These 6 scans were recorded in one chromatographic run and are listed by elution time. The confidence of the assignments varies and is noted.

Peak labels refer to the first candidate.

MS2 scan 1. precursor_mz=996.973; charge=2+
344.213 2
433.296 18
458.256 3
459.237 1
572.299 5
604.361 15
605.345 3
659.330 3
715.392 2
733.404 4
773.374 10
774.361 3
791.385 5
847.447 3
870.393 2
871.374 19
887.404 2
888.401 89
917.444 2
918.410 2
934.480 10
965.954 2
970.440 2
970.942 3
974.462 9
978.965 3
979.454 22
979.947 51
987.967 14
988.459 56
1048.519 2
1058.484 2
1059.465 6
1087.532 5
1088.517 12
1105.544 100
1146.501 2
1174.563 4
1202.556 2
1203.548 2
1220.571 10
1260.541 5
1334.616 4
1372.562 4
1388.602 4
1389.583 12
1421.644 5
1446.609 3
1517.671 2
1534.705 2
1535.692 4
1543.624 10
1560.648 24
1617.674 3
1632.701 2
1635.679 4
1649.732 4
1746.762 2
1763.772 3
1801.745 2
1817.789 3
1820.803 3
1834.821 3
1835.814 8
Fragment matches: none
Assignment: no confident match
Part of the spectrum fits: [TMT6plex]-NNNSNNGNSNEGNGK[TMT6plex] (2+, m/z 996.48): y(2) 433.296; b(2) 458.256; b(3) 572.299; y(4) 604.361; b(4) 659.330; y(5) 733.404; b(5) 773.374; y(6) 847.447; y(7) 934.480; y(8) 1048.519; b(8) 1058.484; y(9) 1105.544; b(11) 1388.602; y(13) 1534.705

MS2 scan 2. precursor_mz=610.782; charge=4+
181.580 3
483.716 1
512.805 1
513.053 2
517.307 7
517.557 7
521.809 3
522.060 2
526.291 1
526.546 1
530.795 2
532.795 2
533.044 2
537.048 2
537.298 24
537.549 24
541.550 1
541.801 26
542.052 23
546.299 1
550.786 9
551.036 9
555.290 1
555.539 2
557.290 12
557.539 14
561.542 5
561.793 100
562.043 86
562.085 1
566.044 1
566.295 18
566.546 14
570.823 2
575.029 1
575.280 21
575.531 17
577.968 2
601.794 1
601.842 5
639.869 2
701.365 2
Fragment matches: none
Assignment: no confident match

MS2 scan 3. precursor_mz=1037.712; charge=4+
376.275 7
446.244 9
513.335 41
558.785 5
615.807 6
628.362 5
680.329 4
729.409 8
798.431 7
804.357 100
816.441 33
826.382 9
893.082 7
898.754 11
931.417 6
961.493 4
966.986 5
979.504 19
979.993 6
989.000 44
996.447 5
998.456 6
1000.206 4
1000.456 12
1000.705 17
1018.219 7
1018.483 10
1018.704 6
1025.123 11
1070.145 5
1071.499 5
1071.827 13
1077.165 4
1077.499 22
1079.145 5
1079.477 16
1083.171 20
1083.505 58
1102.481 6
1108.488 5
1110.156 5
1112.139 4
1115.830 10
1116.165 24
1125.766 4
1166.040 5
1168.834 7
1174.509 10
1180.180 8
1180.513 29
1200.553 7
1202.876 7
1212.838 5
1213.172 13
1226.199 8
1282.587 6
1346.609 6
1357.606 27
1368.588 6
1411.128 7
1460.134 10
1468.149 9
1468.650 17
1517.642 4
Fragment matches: none
Assignment: none found

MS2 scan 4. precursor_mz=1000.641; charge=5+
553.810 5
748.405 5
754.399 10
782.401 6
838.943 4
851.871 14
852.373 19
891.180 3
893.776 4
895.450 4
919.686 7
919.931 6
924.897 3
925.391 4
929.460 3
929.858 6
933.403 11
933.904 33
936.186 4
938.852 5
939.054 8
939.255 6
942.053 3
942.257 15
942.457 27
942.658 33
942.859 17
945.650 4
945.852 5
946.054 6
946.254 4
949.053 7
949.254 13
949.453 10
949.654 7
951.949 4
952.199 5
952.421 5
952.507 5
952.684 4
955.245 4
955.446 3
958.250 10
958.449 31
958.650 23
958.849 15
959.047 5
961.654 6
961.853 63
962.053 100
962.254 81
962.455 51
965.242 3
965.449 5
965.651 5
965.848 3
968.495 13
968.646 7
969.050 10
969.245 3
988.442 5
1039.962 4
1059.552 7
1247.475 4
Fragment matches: none
Assignment: none found

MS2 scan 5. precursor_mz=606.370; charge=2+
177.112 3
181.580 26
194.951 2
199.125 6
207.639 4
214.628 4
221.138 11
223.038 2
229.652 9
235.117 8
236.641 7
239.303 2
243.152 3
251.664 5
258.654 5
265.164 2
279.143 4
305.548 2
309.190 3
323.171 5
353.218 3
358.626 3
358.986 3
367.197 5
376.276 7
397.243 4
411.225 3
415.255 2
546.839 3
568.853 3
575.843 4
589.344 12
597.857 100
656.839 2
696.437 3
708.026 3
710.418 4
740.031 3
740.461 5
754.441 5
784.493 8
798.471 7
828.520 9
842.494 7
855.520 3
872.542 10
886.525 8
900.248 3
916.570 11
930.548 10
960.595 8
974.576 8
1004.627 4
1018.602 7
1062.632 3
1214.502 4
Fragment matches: none
Assignment: unknown

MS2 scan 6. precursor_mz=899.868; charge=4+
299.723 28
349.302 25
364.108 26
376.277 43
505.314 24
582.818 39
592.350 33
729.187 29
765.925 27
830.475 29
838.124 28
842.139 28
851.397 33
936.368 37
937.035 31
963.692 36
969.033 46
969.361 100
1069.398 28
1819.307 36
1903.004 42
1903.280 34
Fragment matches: none
Assignment: no reliable match

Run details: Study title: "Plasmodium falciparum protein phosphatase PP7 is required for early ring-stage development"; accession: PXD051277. The sample was obtained from Plasmodium falciparum 3D7. Sample conditions: strain: 3D7 DiCre PP7-HA:loxP; material: schizonts (saponin-lysed parasite pellet); medium: RPMI 1640 with Albumax II in human erythrocytes; extract: SMOAC phosphopeptide enrichment, basic reversed-phase fractionation; tmt channels: vehicle (DMSO) vs rapamycin-induced PP7 disruption, 5 each; fraction: fraction 4. Digest: trypsin. Recorded with CID fragmentation (instrument: Orbitrap Eclipse).